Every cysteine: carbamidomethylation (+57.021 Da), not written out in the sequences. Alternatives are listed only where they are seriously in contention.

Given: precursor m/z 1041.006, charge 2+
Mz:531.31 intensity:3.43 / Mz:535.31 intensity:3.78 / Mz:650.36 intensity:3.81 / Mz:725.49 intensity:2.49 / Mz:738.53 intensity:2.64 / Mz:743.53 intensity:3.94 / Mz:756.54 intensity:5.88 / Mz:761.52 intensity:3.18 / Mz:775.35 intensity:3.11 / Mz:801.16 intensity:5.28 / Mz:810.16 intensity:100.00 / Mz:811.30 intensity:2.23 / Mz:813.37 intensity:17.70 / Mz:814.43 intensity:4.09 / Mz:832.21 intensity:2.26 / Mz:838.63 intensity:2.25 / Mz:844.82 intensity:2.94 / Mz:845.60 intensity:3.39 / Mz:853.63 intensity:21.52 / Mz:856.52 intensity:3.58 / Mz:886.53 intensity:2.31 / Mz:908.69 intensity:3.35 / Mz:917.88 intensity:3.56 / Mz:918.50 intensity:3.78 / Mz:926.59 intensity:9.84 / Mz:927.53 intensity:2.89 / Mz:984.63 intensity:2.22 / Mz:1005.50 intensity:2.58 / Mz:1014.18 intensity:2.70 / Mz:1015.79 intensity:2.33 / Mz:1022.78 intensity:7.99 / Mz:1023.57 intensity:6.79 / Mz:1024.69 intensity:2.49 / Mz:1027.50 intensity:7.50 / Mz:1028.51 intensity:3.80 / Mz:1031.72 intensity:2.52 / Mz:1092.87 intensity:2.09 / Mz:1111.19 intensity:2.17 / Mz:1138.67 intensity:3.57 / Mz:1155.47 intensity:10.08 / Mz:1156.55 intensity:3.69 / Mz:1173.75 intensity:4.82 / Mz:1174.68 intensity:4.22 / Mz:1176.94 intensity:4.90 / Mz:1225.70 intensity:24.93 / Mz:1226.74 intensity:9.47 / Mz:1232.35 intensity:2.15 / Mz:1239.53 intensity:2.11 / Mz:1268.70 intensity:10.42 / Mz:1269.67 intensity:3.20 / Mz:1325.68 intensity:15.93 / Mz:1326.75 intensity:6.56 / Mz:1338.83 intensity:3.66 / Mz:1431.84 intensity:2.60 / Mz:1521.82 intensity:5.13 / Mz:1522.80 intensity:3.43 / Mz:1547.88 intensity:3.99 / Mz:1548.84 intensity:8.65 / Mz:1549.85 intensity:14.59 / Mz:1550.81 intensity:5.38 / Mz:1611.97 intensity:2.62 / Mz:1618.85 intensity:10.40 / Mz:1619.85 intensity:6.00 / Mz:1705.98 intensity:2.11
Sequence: FVESPPVGLQTLYDDMNR
Reliability: almost certain, 99%
Formula: C92H141N23O30S | Calculated mass: 2079.9935 Da | Backbone bonds with an ion: 8 of 17 | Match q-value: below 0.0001 | Observed mass: 2079.997 Da | Order taken from the database: F1-E3, P6-V7, G8-L9, T11-Y13, D15-R18
Marked peaks:
ion	m/z
y(14)++	810.16
y(15)++	853.63
y(6) or b(8)	813.37
y(11)	1325.68
b(12) or y(10)	1268.70
y(14)	1618.85
y(9)	1155.47
b(9)	926.59
y(8)	1027.50
y(11) iso1	1326.75
y(14) iso1	1619.85
b(7)	756.54
y(13)	1521.82
y(5)	650.36
y(8) iso1	1028.51
y(4)	535.31
y(9) iso1	1156.55
b(11)-NH3	1138.67
y(13) iso1	1522.80
y(13)++	761.52
b(9) iso1	927.53
b(7)-H2O	738.53
b(13)	1431.84
y(15)	1705.98

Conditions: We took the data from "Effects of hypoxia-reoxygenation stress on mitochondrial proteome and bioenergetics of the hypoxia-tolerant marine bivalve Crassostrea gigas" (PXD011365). organism=Magallana gigas. Recorded for this sample: material: gill mitochondria; extract: phosphoprotein-enriched mitochondrial proteins. The sample was digested using trypsin. Fragment masses are of low resolution, good to about 0.5 m/z.